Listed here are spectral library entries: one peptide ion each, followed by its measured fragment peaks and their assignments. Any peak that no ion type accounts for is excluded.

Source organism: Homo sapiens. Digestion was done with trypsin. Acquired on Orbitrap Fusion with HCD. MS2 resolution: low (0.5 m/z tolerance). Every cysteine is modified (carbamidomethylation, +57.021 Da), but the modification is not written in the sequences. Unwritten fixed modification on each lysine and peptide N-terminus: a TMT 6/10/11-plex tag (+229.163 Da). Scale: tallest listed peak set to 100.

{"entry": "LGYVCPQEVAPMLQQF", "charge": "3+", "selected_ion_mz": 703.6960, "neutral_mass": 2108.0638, "mass_to_charge": [166.06, 276.17, 294.18, 400.26, 404.27, 563.39, 564.27, 588.86, 638.55, 662.47, 663.45, 763.38, 822.49, 823.50, 916.50, 1047.65, 1176.63, 1177.74, 1275.85, 1346.80, 1347.83], "i": [10.0, 21.6, 8.2, 4.8, 6.0, 36.4, 5.7, 9.4, 4.5, 42.1, 7.9, 4.9, 100.0, 25.8, 3.6, 4.1, 8.7, 5.7, 6.1, 6.6, 4.5], "ion": ["y1+", "y2-H2O+", "y2+", "b2+", "y3-H2O+", "b3+", "b3+ isotope", "b8++", "b9++", "b4+", "b4+ isotope", "y6+", "b5+", "b5+ isotope", "y8-NH3+", "b7+", "b8+", "b8+ isotope", "b9+", "b10+", "b10+ isotope"]}
Estimated probability: 99%

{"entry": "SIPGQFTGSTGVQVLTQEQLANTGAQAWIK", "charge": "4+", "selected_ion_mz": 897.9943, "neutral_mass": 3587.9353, "mass_to_charge": [159.05, 376.32, 377.29, 430.31, 431.25, 489.41, 490.41, 584.48, 675.47, 676.53, 712.47, 713.46, 746.53, 747.53, 859.58, 945.62, 960.55, 1002.65, 1003.71, 1017.69, 1103.73, 1217.82, 1288.80, 1289.76], "i": [15.7, 100.0, 16.8, 55.0, 13.6, 54.5, 16.2, 11.9, 46.9, 11.5, 39.4, 22.6, 32.3, 10.1, 20.8, 10.3, 20.9, 24.3, 10.2, 12.0, 15.5, 13.0, 14.7, 11.1], "ion": ["imm(W)", "y1+", "y1+ isotope", "b2+", "b2+ isotope", "y2+", "y2+ isotope", "b4+", "y3+", "y3+ isotope", "b5+", "b5+ isotope", "y4+", "y4+ isotope", "b6+", "y6+", "b7+", "y7+", "y7+ isotope", "b8+", "y8+", "y9+", "y10+", "y10+ isotope"]}
Estimated probability: 99%

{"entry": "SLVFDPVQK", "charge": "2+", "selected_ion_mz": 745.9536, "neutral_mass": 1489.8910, "mass_to_charge": [289.27, 317.23, 376.30, 377.26, 402.33, 412.35, 430.33, 487.32, 501.48, 504.42, 505.39, 529.41, 530.43, 603.50, 648.50, 658.42, 676.50, 677.47, 700.54, 701.50, 737.09, 791.54, 792.51, 815.56, 888.59, 959.62, 962.62, 987.68, 1061.67, 1115.68, 1174.81], "i": [5.1, 22.4, 28.4, 5.0, 11.1, 4.0, 30.4, 4.9, 9.1, 19.5, 4.6, 32.4, 3.9, 6.4, 3.7, 3.6, 15.6, 4.6, 100.0, 14.3, 11.5, 73.0, 11.2, 10.8, 4.2, 3.4, 14.8, 6.7, 7.1, 4.4, 5.4], "ion": ["a1+", "b1+", "y1+", "y1+ isotope", "a2+", "b2-H2O+", "b2+", "y2-NH3+", "a3+", "y2+", "y2+ isotope", "b3+", "b3+ isotope", "y3+", "a4+", "b4-H2O+", "b4+", "b4+ isotope", "y4+", "y4+ isotope", "prec-H2O++", "b5+", "b5+ isotope", "y5+", "b6+", "a7+", "y6+", "b7+", "y7+", "b8+", "y8+"]}
Estimated probability: 99%

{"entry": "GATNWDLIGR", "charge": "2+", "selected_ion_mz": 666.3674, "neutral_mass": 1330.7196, "mass_to_charge": [175.11, 287.23, 330.24, 358.23, 431.33, 458.37, 545.41, 573.47, 657.68, 759.48, 856.57, 873.60, 874.54, 875.55, 974.58, 987.58, 1157.73], "i": [37.7, 12.3, 12.6, 20.8, 8.6, 62.6, 9.4, 29.9, 27.9, 14.3, 11.4, 13.3, 100.0, 10.3, 14.7, 35.2, 15.7], "ion": ["y1+", "b1+", "a2+", "b2+", "a3+", "y4+", "a4+", "b4+ or y5+", "prec-H2O++", "y6+ or b5+", "b6-H2O+ or y7-NH3+", "y7+", "b6+", "b6+ isotope", "y8+", "b7+", "b9+"]}
Estimated probability: 99%